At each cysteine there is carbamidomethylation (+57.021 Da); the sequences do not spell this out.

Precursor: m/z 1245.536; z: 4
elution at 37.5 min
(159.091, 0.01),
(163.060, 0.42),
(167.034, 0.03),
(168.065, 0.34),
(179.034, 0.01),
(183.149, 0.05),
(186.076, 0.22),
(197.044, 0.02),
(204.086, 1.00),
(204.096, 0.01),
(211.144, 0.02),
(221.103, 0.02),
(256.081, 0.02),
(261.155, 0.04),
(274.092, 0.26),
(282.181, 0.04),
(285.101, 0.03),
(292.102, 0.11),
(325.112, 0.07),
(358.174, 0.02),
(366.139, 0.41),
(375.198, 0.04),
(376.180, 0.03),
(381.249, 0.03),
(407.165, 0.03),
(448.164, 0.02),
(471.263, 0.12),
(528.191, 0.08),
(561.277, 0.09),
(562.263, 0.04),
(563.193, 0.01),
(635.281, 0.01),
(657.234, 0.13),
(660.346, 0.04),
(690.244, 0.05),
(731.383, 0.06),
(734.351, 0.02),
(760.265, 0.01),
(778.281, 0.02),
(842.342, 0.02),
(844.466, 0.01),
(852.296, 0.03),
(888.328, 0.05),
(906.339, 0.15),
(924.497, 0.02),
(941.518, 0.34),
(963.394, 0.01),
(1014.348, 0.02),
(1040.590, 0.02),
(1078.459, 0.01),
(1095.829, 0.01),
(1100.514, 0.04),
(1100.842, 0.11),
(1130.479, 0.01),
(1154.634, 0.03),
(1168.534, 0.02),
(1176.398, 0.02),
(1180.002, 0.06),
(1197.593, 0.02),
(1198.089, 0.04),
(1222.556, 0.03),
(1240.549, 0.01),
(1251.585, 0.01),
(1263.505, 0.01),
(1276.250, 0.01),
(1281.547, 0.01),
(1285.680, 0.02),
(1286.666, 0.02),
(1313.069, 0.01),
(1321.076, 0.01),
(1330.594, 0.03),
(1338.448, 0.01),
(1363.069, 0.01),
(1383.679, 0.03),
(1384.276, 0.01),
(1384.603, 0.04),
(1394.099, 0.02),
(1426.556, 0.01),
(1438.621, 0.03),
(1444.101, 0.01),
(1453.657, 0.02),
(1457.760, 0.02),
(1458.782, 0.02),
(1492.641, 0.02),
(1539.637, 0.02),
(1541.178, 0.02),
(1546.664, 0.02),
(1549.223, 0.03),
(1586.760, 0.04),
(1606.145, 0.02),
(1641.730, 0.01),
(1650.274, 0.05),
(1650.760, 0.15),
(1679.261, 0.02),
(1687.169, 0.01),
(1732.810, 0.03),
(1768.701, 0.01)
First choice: no reliable match
Precursor neutral mass: 4978.115 Da

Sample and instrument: The digest was prepared with trypsin. Fragmentation was done with HCD.